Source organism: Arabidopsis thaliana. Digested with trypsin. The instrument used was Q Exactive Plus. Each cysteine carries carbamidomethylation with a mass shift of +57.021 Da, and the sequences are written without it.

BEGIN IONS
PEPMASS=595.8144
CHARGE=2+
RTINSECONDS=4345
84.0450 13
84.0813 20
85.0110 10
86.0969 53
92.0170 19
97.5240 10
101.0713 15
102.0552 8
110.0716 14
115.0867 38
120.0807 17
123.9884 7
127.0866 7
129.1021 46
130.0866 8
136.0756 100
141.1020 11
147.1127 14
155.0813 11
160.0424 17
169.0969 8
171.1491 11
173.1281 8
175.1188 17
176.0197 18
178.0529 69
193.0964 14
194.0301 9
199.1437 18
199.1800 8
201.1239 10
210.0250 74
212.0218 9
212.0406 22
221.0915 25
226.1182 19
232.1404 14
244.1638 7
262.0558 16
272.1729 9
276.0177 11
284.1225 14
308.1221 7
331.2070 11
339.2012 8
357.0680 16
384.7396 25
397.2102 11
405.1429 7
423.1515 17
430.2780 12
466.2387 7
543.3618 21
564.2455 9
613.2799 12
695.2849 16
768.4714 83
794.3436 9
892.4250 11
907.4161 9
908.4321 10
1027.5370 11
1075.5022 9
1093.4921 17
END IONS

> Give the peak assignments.
175.1188: y1 +R
232.1404: y2 +G
331.2070: y3 +V
430.2780: y4 +V
543.3618: y5 +L
768.4714: y7 +PQ
384.7396: y7++
221.0915: b2 +YG
308.1221: b3 +S
423.1515: b4 +D
405.1429: b4-H2O
193.0964: a2
339.2012: int PQL
84.0450: Imm-Q-NH3
86.0969: Imm-L/I
101.0713: Imm-Q
136.0756: Imm-Y

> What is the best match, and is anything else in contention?
YGSDPQLVVGR (99%)